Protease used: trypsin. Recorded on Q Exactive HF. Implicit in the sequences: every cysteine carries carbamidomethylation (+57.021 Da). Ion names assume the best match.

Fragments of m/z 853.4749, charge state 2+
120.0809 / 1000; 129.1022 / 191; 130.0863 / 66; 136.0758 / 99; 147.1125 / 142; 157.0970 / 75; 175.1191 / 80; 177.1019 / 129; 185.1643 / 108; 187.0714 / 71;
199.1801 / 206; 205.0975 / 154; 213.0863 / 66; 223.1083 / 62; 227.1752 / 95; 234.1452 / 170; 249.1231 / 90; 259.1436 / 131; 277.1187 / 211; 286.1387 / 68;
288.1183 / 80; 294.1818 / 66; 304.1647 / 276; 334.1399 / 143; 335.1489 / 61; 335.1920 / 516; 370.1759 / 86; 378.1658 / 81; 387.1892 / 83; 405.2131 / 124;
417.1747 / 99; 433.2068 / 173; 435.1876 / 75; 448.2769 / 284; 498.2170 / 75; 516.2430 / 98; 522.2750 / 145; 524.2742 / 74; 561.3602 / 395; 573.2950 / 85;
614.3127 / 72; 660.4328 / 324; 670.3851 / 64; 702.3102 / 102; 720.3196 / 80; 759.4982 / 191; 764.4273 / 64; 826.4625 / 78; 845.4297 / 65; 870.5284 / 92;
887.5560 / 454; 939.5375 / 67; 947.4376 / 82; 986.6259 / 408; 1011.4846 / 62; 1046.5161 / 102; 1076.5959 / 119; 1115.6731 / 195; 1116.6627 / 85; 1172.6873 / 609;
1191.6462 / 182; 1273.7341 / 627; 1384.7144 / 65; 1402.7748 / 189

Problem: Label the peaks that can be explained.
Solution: 120.08 (imm. F); 129.10 (a2); 130.09 (y1-NH3); 147.11 (y1); 157.10 (b2); 177.10 (GF-CO internal); 187.07 (GE internal); 199.18 (LI-CO internal); 205.10 (GF internal); 227.18 (LI internal); 234.15 (y2); 249.12 (FE-CO internal); 277.12 (FE internal); 286.14 (GEV internal); 288.12 (ETG internal); 304.16 (b3); 334.14 (GFE internal); 335.19 (y3); 378.17 (FET internal); 387.19 (TGEV internal); 405.21 (a4); 433.21 (b4); 435.19 (GFET internal); 448.28 (y4); 516.24 (b5-H2O); 561.36 (y5); 660.43 (y6); 702.31 (b7-H2O); 720.32 (b7); 759.50 (y7); 870.53 (y8-NH3); 887.56 (y8); 947.44 (b9); 986.63 (y9); 1046.52 (b10); 1115.67 (y10); 1172.69 (y11); 1273.73 (y12); 1402.77 (y13)

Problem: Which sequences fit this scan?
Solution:
* VGFETGEVQVVLITSK | 99%

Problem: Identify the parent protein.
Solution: RNA methyltransferase (BATR1942_01625, A0ABM5LU84), residues 214 to 229.

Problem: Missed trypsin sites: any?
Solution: None.